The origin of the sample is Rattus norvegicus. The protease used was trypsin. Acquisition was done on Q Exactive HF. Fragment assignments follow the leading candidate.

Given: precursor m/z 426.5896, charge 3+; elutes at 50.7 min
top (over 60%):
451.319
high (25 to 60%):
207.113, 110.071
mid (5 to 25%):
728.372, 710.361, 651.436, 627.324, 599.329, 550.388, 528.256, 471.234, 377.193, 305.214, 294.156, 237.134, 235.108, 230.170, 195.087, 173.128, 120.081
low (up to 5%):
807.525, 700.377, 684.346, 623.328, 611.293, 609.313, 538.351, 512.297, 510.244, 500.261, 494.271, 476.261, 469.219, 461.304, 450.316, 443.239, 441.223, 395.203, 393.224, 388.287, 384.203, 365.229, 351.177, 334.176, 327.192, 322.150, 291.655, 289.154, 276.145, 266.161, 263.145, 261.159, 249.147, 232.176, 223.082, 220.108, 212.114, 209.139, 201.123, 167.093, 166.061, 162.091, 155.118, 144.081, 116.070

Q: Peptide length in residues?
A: 9 residues in total.

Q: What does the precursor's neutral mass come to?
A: Result 1276.747 Da; calc: (m/z − 1.00728) × 3.

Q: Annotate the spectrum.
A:
  451.319 y1 +K(+304.21)
  550.388 y2 +V
  651.436 y3 +T
  807.525 y5 +GV
  235.108 b2 +SF
  334.176 b3 +V
  471.234 b4 +H
  528.256 b5 +G
  627.324 b6 +V
  728.372 b7 +T
  510.244 b5-H2O
  609.313 b6-H2O
  710.361 b7-H2O
  207.113 a2
  443.239 a4
  500.261 a5
  599.329 a6
  700.377 a7
  167.093 int. HG-CO
  173.128 int. VT-CO
  195.087 int. HG
  201.123 int. VT
  209.139 int. VH-CO
  237.134 int. VH
  294.156 int. VHG
  384.203 int. FVH
  393.224 int. VHGV
  395.203 int. HGVT
  441.223 int. FVHG
  110.071 Imm-H
  120.081 Imm-F
  305.214 cleaved tag

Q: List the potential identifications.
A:
1. SFVHGVTVK(+304.21) 99%

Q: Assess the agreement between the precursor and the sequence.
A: From the calculated m/z, 426.5894, an error of +0.4 ppm follows.